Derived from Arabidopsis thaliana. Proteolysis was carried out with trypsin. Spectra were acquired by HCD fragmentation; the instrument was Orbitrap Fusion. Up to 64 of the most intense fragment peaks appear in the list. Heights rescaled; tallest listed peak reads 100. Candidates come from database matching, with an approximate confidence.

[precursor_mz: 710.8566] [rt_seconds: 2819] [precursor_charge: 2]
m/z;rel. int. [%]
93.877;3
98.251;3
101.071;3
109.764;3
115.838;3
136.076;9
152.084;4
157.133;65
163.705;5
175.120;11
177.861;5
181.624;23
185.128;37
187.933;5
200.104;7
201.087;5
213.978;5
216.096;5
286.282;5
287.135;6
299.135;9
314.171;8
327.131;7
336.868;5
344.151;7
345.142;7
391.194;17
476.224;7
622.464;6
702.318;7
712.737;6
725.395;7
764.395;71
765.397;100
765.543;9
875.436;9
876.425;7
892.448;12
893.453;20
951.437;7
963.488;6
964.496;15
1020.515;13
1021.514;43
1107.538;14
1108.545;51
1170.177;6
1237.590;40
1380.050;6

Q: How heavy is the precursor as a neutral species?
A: 1419.699 Da, where the mass equals 2 times (m/z − 1.00728).

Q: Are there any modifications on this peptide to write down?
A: No modification to report.

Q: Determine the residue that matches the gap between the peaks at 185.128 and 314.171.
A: gap=129.043; residue=glutamate (E); residue mass=129.043

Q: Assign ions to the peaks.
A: 175.120: y1+ | 391.194: y3+ | 764.395: y6+ | 892.448: y7+ | 963.488: y8+ | 1020.515: y9+ | 1107.538: y10+ | 185.128: b2+ | 314.171: b3+ | 287.135: y2-NH3+ | 875.436: y7-NH3+ | 157.133: a2+ | 216.096: int. SGA | 345.142: int. ESGA | 101.071: immonium Q | 136.076: immonium Y

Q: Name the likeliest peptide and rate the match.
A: {"AIESGAQPYISER": "99%"}

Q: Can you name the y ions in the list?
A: y1, y3, y6, y7, y8, y9 and y10.

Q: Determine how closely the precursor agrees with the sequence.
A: With a calculated m/z of 710.8570, the error comes to -0.5 ppm.